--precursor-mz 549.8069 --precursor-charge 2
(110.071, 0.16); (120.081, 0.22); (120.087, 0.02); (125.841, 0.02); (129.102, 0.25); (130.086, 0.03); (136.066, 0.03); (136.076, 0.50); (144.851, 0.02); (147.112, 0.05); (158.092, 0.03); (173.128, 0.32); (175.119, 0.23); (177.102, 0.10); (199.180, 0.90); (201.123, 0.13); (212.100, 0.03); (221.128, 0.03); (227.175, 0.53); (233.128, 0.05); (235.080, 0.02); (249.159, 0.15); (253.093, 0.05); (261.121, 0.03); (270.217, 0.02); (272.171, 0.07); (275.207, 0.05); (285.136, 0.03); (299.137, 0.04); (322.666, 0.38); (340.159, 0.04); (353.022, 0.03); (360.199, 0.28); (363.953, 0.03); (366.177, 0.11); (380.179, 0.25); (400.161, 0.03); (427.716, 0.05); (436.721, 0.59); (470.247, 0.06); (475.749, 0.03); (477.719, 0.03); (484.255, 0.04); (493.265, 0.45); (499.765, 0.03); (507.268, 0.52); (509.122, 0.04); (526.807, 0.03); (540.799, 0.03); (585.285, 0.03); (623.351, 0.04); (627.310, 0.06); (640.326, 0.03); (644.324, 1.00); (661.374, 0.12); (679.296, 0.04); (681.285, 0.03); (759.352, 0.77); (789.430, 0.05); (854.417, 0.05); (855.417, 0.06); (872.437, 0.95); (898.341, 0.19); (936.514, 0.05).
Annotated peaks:
imm(H): 110.07
imm(F): 120.08
y1-NH3: 158.09
y1: 175.12
a2: 199.18
b2: 227.18
internal-DH: 253.09
internal-HF: 285.14
y5^2: 322.67
y3: 360.20
internal-LDH: 366.18
y6^2: 380.18
internal-DHF: 400.16
y7-H2O^2: 427.72
y7^2: 436.72
y8-H2O^2: 484.26
y8^2: 493.27
y4: 507.27
prec-H2O^2: 540.80
y5: 644.32
y6: 759.35
y7-NH3: 855.42
y7: 872.44
Proposed peptide: LLLDHFANR - 0.95
Precursor mass error: +1.0 ppm | Matched intensity: 72% | Neutral mass: 1097.599 Da | Residues the ladder does not order: A7-N8

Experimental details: The specimen is from Homo sapiens. The digesting enzyme was trypsin. Fragmentation by HCD.